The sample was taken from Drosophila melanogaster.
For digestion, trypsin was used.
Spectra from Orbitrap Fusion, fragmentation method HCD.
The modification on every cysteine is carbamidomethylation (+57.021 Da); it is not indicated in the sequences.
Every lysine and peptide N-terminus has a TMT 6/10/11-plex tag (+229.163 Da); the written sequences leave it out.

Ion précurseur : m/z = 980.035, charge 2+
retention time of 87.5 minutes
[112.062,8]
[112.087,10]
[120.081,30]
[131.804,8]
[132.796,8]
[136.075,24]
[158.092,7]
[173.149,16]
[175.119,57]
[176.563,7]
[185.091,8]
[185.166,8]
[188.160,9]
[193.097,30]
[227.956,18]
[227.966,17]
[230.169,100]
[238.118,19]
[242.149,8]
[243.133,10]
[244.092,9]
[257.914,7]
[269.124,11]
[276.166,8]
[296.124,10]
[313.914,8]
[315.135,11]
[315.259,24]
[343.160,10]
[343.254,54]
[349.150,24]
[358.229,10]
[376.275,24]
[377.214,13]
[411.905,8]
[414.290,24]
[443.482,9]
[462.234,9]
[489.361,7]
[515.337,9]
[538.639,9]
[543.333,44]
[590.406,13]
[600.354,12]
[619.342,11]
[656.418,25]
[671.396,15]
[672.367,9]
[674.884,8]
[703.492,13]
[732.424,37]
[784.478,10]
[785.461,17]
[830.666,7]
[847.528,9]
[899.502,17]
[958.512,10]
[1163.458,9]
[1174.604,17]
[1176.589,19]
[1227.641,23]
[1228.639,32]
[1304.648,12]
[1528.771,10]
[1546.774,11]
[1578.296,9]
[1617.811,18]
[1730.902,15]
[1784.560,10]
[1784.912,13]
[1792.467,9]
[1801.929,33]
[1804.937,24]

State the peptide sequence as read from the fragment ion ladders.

Since the precursor at m/z 980.035 has charge 2+, its neutral mass is 1958.055 Da.

With water plus a proton (19.018) as the starting point, the y ladder from the C-terminus reads:
y1 175.119: +156.101 = R
y2 276.166: +101.047 = T
y3 377.214: +101.048 = T
y5 619.342: +242.128 = a gap that fits E + L/I (order open)
y6 732.424: +113.082 = L/I
y 1174.604: +442.180 = a gap of unknown composition
Final y -> MH+: 784.46 = a gap of unknown composition

In the b series, reading runs from the N-terminus and begins at a proton (1.007):
b1 343.254: +342.247 = L/I with the terminal +229.16
b2 414.290: +71.036 = A
b3 543.333: +129.043 = E
b4 656.418: +113.085 = L/I
b5 785.461: +129.043 = E
b6 899.502: +114.041 = N
b 1227.641: +328.139 = a gap of unknown composition

That gives LAELEN<328.139>L<242.128>TTR; these steps do not settle the rest. L stands for leucine or isoleucine, which have the same mass.

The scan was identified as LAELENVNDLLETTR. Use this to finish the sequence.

Gap 328.139 -> VND (328.138)
Gap 242.128 -> LE (242.127)
The peptide's calculated mass is 1958.052 Da.

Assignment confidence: 0.99
Assignments:
y1 175.12
y2 276.17
y3 377.21
y5 619.34
y6 732.42
y10 1174.60
b1 343.25
b2 414.29
b3 543.33
b4 656.42
b5 785.46
b6 899.50
b9 1227.64
y1-17 158.09
a1 315.26
a3 515.34
internal ENV 343.16
Imm-R-17 112.09
intact tag 230.17
b9 M+1 1228.64